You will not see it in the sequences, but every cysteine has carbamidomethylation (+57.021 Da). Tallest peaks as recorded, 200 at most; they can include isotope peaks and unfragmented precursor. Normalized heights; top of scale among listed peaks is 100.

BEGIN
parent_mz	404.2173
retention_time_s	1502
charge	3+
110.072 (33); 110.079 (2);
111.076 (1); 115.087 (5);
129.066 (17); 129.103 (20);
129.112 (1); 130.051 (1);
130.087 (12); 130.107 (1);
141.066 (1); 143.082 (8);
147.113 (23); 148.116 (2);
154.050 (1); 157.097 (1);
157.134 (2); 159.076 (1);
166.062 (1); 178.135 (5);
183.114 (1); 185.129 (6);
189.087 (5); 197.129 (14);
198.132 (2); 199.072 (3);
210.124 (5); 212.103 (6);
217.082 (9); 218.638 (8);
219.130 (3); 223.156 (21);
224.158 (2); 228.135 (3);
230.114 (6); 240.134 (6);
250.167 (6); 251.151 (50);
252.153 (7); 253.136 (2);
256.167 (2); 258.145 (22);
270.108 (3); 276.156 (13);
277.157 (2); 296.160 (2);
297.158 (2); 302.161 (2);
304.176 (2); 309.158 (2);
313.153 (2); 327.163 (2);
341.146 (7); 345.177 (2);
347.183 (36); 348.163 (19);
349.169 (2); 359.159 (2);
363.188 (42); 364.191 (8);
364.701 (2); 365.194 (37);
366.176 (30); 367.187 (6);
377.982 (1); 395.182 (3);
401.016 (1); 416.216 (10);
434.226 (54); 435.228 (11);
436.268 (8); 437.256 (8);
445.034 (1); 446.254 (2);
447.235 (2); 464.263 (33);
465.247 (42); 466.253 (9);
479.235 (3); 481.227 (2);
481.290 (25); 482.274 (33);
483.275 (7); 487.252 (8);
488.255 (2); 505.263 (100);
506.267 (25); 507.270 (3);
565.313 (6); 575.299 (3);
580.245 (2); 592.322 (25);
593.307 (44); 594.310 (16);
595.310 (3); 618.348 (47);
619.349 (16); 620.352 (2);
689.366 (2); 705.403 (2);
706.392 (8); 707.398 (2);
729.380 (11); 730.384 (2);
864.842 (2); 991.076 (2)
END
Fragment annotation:
y1: 147.113
y2: 276.156
y3: 363.188
y4: 434.226
y5: 505.263
y5^2: 253.136
y6: 618.348
b2: 251.151
b3: 365.194
b4: 464.263
b5: 593.307
b5^2: 297.158
b6: 706.392
y1-18: 129.103
y1-17: 130.087
y2-18: 258.145
y3-18: 345.177
y4-18: 416.216
y5-18: 487.252
y7-18: 729.380
b3-18: 347.183
b3-17: 348.163
b4-18: 446.254
b4-17: 447.235
b5-18: 575.299
b6-17: 689.366
a2: 223.156
a4: 436.268
a5: 565.313
internal AA-28: 115.087
internal AS-18: 141.066
internal AA: 143.082
internal IA-28: 157.134
internal AS: 159.076
internal IA: 185.129
internal SE-28: 189.087
internal SE-18: 199.072
internal AAS-18: 212.103
internal SE: 217.082
internal LN: 228.135
internal AAS: 230.114
internal IAA: 256.167
internal AASE: 359.159
imm(H): 110.072
imm(H) iso1: 111.076
y1 iso1: 148.116
a2 iso1: 224.158
b2 iso1: 252.153
y2 iso1: 277.157
b3-17 iso1: 349.169
y3 iso1: 364.191
y4 iso1: 435.228
y5-18 iso1: 488.255
y5 iso1: 506.267
y5 iso2: 507.270
b5 iso1: 594.310
b5 iso2: 595.310
y6 iso1: 619.349
y6 iso2: 620.352
b6 iso1: 707.398
y7-18 iso1: 730.384
Top hit: HLNVQ[Deamidated]IAASEK, 0.85; alternatively something unlisted, 0.15
Modified residues: deamidation on Q5; Formula: C52H87N15O18; Theoretical neutral mass: 1209.6354 Da; Explained intensity: 73%; From protein: Voltage-dependent L-type calcium channel subunit beta-1 (CACNB1, Q02641); Organism: Homo sapiens; Observed mass: 1209.630 Da; Order not shown by the fragments: H1-L2

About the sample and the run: Biological source: Homo sapiens. Cleavage enzyme: trypsin. Method used for fragmentation: HCD.